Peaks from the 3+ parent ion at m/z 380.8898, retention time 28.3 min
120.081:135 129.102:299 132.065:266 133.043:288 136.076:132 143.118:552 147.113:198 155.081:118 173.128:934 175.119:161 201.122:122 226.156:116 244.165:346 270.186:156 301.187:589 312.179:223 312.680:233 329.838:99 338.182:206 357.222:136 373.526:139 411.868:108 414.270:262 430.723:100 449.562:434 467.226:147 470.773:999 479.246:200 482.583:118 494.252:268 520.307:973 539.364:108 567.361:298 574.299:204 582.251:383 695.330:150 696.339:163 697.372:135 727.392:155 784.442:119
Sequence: TVRPIC[Carbamidomethyl]IGPK
Probability: 99%
Mods: carbamidomethylation on C6
Precursor mass error: -0.8 ppm
Matched intensity: 58%
Organism: Dicentrarchus labrax
Measured neutral mass: 1139.648 Da
Order not fixed by the main ion series: P4-I5
Peaks accounted for: [(129.10, "y1-H2O"), (133.04, "Imm-C(cam)"), (147.11, "y1"), (155.08, "int. GP"), (173.13, "a2"), (201.12, "b2"), (226.16, "y2-H2O"), (244.17, "y2"), (301.19, "y3"), (357.22, "b3"), (414.27, "y4"), (470.77, "y8²⁺"), (520.31, "y9²⁺"), (539.36, "a5"), (567.36, "b5"), (574.30, "y5"), (727.39, "b6"), (784.44, "y7")]

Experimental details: The biological source of the sample is Dicentrarchus labrax. Enzyme used for proteolysis: trypsin. What were the spectra measured on? Orbitrap Exploris 480.